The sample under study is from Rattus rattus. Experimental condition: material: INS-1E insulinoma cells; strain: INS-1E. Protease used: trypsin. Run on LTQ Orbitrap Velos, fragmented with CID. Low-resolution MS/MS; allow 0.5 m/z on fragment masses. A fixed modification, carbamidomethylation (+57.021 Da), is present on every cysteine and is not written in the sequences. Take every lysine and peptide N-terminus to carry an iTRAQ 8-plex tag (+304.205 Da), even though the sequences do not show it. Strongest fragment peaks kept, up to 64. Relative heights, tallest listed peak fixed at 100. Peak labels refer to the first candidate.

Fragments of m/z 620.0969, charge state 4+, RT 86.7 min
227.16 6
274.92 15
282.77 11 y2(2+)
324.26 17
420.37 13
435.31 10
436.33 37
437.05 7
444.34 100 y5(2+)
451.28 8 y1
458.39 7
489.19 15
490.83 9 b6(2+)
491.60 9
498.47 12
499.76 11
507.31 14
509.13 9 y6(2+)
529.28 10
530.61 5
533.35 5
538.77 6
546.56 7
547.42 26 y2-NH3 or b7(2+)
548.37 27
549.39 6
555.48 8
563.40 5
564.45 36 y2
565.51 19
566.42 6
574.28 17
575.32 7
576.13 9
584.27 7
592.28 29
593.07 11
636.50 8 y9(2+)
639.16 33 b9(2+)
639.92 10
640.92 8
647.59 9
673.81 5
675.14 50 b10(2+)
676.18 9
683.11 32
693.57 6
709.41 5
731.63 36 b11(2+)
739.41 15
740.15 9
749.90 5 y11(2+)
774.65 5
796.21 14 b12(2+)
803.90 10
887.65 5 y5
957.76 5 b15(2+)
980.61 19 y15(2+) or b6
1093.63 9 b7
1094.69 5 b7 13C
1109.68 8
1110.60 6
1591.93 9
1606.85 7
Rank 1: NVFDEAILAALEPPEP(+15.99)K
Confidence: tentative, 55%
Lower-ranked matches: NVFDEAILAALEP(+15.99)PEPK - speculative, 15%